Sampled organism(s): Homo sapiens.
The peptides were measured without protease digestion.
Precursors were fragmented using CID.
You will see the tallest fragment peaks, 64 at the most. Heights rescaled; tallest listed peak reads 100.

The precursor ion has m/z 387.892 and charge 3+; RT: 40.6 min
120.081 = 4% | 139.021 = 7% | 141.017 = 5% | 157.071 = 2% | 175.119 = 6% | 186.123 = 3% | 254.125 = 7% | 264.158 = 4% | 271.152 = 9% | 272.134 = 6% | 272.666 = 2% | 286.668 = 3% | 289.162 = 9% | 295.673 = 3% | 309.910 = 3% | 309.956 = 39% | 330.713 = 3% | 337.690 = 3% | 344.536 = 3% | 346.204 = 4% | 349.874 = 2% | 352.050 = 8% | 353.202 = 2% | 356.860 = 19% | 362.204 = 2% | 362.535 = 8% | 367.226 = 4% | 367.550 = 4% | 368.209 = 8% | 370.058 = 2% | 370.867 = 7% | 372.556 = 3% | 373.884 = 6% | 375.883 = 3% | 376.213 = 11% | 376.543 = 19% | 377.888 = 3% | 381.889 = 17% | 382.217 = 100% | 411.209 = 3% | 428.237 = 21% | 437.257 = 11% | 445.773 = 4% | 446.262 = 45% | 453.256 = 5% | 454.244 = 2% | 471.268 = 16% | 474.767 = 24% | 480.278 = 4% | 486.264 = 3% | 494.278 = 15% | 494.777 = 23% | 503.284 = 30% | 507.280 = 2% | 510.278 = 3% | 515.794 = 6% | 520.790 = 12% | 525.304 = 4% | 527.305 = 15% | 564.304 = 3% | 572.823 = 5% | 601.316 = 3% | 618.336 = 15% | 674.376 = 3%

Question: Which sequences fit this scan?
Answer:
#1 NRLSFVRNR, 99%

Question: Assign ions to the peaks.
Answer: imm F = 120.081; y1+ = 175.119; b2-NH3+ = 254.125; y4-NH3++ = 264.158; b2+ = 271.152; y2-NH3+ = 272.134; y4++ = 272.666; y2+ = 289.162; y5-NH3++ = 337.690; y5++ = 346.204; parent-H2O+++ = 381.889; parent-NH3+++ = 382.217; y3-NH3+ = 428.237; b7++ = 437.257; y7++ = 446.262; b4-H2O+ = 453.256; b4-NH3+ = 454.244; b4+ = 471.268; b8++ = 494.278; y8-NH3++ = 515.794; y4-NH3+ = 527.305; b5-NH3+ = 601.316; b5+ = 618.336; y5-NH3+ = 674.376

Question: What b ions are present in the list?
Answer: b2, b4, b5, b7 and b8.

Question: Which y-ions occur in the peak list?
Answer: y1, y2, y4, y5 and y7.

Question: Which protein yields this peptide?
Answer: Aryl hydrocarbon receptor nuclear translocator (ARNT, P27540), residues 280 to 288.